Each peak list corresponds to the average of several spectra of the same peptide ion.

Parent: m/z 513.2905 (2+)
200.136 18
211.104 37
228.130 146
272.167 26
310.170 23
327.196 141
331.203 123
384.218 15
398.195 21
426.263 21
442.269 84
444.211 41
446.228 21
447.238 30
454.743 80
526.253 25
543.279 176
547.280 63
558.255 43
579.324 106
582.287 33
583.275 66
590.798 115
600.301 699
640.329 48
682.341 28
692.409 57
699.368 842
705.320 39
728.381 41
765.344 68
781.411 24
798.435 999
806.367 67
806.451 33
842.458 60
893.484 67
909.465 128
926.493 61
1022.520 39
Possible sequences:
  VQVVGPDGVR, 99%
PTMs: none; Formula: C44H76N14O14; Calculated monoisotopic mass: 1024.5665 Da; Share of listed intensity explained: 78%; Residues whose order the peaks leave open: G8-R10
Matched peaks: 331.203 is y3, 446.228 is y4, 543.279 is y5, 600.301 is y6, 699.368 is y7, 798.435 is y8, 926.493 is y9, 228.130 is b2, 327.196 is b3, 426.263 is b4, 526.253 is y5-NH3, 582.287 is y6-H2O, 583.275 is y6-NH3, 682.341 is y7-NH3, 781.411 is y8-NH3, 909.465 is y9-NH3, 454.743 is y9-H2O^2, 211.104 is b2-NH3, 310.170 is b3-NH3, 200.136 is a2, 384.218 is internal-QVVG

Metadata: The origin of the sample is Zea mays. These are CID spectra.